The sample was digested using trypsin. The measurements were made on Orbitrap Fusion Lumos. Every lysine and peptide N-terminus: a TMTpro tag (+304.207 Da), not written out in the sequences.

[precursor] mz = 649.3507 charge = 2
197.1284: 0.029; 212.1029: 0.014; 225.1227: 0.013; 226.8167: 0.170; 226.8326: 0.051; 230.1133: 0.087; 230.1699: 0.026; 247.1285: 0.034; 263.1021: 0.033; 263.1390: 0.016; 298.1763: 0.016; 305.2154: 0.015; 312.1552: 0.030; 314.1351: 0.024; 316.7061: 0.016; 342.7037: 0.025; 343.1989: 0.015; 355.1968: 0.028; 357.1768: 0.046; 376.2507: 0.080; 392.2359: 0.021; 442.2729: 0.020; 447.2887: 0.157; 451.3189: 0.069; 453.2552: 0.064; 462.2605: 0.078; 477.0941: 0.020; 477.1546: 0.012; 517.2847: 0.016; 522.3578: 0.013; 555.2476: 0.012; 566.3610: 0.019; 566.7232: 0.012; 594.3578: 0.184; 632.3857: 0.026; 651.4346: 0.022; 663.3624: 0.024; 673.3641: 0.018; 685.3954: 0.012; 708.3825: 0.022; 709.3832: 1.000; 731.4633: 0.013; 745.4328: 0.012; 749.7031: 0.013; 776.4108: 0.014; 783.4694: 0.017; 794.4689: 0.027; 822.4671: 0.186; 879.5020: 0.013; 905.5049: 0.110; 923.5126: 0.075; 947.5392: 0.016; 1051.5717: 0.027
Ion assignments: 212.1029 = TQ-H2O internal; 230.1133 = TQ internal; 247.1285 = y(2); 263.1021 = FD internal; 305.2154 = tag ion; 343.1989 = ITQ internal; 357.1768 = y(3)-H2O; 376.2507 = b(1); 447.2887 = b(2); 566.3610 = a(3); 594.3578 = b(3); 709.3832 = b(4); 794.4689 = a(5); 822.4671 = b(5); 905.5049 = b(6)-H2O; 923.5126 = b(6); 1051.5717 = b(7)
Ranking:
1. AAFDITQLD 0.99
Calculated monoisotopic mass: 1296.6886 Da
Mass error: -1.4 ppm
Share of listed intensity explained: 68%
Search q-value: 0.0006
Observed mass: 1296.687 Da
Order taken from the database: L8-D9